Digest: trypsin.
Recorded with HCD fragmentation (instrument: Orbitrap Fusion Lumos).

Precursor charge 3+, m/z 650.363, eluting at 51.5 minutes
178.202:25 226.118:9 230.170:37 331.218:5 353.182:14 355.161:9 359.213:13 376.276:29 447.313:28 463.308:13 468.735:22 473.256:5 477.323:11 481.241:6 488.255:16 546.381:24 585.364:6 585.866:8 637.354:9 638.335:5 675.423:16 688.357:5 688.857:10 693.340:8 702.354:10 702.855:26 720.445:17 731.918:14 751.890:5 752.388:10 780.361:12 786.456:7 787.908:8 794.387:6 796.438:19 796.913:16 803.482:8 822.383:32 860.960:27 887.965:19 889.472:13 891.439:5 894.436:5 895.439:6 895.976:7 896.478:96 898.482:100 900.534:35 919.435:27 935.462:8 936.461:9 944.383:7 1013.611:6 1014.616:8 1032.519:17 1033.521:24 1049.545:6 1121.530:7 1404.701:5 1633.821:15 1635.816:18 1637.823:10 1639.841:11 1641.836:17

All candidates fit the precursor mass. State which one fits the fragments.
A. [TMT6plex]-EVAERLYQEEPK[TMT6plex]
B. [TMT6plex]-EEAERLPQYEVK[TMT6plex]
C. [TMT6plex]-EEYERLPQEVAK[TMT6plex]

Option C.

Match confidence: confident, 99%
Ion assignments: 230.170 [cleaved tag], 331.218 [a1], 355.161 [PQE internal], 359.213 [b1], 376.276 [y1], 447.313 [y2], 468.735 [b5^2], 488.255 [b2], 546.381 [y3], 585.364 [y8^2], 585.866 [y8^2 isotope], 675.423 [y4], 702.354 [b9^2], 751.890 [b10^2], 780.361 [b4], 786.456 [y5-NH3], 803.482 [y5], 900.534 [y6], 919.435 [b5-NH3], 936.461 [b5], 1013.611 [y7], 1014.616 [y7 isotope], 1032.519 [b6-NH3], 1049.545 [b6]